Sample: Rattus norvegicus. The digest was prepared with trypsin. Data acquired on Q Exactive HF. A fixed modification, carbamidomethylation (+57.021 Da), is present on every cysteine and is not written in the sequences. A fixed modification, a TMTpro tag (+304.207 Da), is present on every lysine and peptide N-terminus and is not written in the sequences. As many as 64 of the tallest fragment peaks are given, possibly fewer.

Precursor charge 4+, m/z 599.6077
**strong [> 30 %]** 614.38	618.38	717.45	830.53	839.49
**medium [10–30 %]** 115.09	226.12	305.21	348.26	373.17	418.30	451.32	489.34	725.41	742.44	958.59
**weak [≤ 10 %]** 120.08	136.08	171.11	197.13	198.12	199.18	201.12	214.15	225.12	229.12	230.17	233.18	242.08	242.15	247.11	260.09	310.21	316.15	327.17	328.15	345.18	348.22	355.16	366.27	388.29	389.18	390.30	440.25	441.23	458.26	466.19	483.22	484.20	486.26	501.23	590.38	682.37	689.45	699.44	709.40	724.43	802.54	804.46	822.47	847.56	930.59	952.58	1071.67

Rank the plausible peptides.
LAEVLQLGSDILPQYK
Certainty: 99%

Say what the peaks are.
b4 at 717.45, b3 at 618.38, y4 at 839.49, y2 at 614.38, b5 at 830.53, y1 at 451.32, b6 at 958.59, internal PQ at 226.12, b2 at 489.34, b1 at 418.30, internal LGSD at 373.17, y3 at 742.44, whole tag at 305.21, y3-NH3 at 725.41, internal LQ at 242.15, Imm-Y at 136.08, a4 at 689.45, internal GSD at 260.09, a3 at 590.38, y3-H2O at 724.43, y4-NH3 at 822.47, internal GSD-H2O at 242.08, internal PQ-CO at 198.12, internal EV-CO at 201.12, a1 at 390.30, y5 at 952.58, internal LG at 171.11, internal LQ-CO at 214.15, b7 at 1071.67, a5 at 802.54, a6 at 930.59, b4-H2O at 699.44, internal EV at 229.12, internal PQY at 389.18, internal SDI at 316.15

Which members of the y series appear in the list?
y1, y2, y3, y4 and y5.